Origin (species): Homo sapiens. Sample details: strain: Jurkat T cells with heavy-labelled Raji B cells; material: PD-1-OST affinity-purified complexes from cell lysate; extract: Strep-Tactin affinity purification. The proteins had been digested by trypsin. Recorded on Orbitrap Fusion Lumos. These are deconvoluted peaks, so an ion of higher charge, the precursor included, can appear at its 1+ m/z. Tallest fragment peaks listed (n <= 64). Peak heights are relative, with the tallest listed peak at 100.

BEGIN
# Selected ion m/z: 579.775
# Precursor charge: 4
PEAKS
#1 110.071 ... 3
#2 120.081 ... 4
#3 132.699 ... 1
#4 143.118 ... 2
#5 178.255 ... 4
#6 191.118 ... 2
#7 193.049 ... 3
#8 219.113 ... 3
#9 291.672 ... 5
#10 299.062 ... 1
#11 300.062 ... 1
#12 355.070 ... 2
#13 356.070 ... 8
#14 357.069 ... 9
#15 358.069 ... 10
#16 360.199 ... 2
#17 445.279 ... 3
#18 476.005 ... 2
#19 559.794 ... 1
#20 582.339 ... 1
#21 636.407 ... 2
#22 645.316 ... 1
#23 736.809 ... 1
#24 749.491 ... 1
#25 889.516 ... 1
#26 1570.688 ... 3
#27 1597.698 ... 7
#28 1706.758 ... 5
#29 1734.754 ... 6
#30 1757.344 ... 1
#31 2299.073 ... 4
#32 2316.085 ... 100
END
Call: FATLAELVQYYMEHHGQLK, carrying a calcium ion in place of two protons (+37.947 Da) at an undetermined site 0.40
Neutral mass: 2315.071 Da
Labelled peaks:
immonium H: 110.07
immonium F: 120.08
a2: 191.12
b2: 219.11
y5^2: 291.67
y6^2: 360.20
y4: 445.28
y5: 582.34
y12: 1570.69
b13: 1597.70
a14: 1706.76
b14: 1734.75
p: 2316.09